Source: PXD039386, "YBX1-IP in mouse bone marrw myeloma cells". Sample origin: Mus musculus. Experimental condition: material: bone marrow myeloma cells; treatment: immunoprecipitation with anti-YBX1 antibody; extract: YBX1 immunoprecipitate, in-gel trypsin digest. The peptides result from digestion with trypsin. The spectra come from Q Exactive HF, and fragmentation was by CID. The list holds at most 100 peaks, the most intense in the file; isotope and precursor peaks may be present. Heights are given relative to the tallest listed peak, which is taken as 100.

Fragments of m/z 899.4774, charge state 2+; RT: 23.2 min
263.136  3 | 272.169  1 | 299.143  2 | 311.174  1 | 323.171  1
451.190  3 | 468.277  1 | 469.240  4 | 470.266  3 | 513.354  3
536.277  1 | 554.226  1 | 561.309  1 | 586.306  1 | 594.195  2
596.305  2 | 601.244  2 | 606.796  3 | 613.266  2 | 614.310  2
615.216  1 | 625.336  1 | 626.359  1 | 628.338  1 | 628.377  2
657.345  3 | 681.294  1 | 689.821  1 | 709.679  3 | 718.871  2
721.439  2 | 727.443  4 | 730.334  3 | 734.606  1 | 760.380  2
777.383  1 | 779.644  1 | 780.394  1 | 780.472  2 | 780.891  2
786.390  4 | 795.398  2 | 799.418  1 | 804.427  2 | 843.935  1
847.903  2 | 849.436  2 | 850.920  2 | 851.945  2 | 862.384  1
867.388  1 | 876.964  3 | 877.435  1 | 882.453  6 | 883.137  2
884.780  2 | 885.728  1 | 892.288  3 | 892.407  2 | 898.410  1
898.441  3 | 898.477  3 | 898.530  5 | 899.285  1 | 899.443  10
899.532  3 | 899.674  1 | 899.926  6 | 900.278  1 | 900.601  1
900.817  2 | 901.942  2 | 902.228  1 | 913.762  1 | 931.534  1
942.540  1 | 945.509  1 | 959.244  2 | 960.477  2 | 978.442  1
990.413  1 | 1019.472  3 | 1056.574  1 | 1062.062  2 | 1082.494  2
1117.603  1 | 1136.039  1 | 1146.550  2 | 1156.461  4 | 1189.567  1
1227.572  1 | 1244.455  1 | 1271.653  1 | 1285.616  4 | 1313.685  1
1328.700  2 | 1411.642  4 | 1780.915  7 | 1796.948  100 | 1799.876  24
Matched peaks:
513.354  y4
628.377  y5
727.443  y6
942.540  y8
1056.574  y9
1271.653  y11
1328.700  y12
786.390  y14 2+
470.266  b4
614.310  b6
1285.616  b12
777.383  y14-H2O 2+
596.305  b6-H2O
Possible peptides:
#1 LIQDGSQNTNVDKPLR (fairly confident, 90%)
PTMs: none | Molecular formula: C75H128N24O27 | Calculated mass: 1796.9381 Da | Error: +1.2 ppm | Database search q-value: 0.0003 | Protein match: Far upstream element-binding protein 2 (Khsrp, Q3U0V1) | Measured neutral mass: 1796.940 Da